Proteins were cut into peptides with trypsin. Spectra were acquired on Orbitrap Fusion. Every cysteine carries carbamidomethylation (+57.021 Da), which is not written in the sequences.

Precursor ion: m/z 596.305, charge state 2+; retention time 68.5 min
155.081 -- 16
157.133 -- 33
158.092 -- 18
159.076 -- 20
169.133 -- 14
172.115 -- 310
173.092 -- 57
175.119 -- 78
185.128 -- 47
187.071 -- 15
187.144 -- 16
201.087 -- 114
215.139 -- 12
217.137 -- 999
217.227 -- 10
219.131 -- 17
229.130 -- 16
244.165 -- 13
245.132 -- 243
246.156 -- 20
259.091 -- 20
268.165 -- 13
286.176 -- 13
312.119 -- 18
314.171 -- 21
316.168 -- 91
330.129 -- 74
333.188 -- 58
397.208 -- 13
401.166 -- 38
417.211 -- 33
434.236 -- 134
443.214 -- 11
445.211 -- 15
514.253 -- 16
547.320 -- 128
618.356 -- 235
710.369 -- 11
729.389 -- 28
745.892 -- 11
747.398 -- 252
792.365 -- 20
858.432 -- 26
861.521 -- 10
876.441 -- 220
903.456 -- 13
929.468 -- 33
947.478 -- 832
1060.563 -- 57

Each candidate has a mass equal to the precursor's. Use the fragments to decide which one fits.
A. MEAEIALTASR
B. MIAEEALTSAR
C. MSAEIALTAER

Answer: B

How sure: 0.99
Fragment matches: {"157.13": "int. IA-CO", "158.09": "y1-NH3", "159.08": "int. SA", "173.09": "int. AE-CO", "175.12": "y1", "185.13": "int. IA", "187.14": "int. LT-CO", "201.09": "int. AE", "215.14": "int. LT", "217.14": "a2", "229.13": "y2-NH3", "245.13": "b2", "246.16": "y2", "259.09": "int. EE", "268.17": "int. ALT-H2O", "286.18": "int. ALT", "312.12": "int. AEE-H2O", "314.17": "int. IAE", "316.17": "b3", "330.13": "int. AEE", "333.19": "y3", "401.17": "int. AEEA", "417.21": "y4-NH3", "434.24": "y4", "443.21": "int. IAEE", "445.21": "b4", "547.32": "y5", "618.36": "y6", "729.39": "y7-H2O", "747.40": "y7", "858.43": "y8-H2O", "876.44": "y8", "929.47": "y9-H2O", "947.48": "y9", "1060.56": "y10"}